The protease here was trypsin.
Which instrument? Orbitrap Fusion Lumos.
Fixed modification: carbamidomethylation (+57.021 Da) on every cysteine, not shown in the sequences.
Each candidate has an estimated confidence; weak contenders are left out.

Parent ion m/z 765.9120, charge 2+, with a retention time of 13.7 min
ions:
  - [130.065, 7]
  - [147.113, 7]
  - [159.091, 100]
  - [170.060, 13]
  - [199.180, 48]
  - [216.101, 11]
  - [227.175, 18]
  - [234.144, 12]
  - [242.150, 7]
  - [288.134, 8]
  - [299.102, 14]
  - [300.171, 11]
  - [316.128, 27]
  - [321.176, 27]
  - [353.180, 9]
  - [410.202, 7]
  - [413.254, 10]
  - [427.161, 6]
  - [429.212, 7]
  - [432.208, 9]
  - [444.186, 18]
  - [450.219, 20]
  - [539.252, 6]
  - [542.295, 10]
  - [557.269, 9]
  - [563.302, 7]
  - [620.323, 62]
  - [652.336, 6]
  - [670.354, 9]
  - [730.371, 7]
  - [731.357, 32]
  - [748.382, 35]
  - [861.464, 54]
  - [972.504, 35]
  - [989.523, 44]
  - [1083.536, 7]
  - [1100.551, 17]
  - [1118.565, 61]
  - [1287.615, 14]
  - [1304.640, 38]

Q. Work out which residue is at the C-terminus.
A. The residue is lysine (K).

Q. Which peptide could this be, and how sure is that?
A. LLWEQLQGLESSK, 99%

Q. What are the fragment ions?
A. 147.113: y1, 234.144: y2, 321.176: y3, 450.219: y4, 563.302: y5, 620.323: y6, 748.382: y7, 861.464: y8, 989.523: y9, 1118.565: y10, 1304.640: y11, 227.175: b2, 413.254: b3, 542.295: b4, 670.354: b5, 432.208: y4-H2O, 730.371: y7-H2O, 731.357: y7-NH3, 972.504: y9-NH3, 1100.551: y10-H2O, 1287.615: y11-NH3, 199.180: a2, 242.150: int(QL), 288.134: int(WE-CO), 300.171: int(LW), 316.128: int(WE), 429.212: int(LWE), 444.186: int(WEQ), 557.269: int(LWEQ), 159.091: imm(W)

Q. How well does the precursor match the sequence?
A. With a calculated m/z of 765.9118, the error comes to +0.3 ppm.

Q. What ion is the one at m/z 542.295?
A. m/z 542.295 is due to b4, that is, the first 4 residues (LLWE), charge 1+.

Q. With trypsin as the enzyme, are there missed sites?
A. Zero.

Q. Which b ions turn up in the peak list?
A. b2, b3, b4 and b5.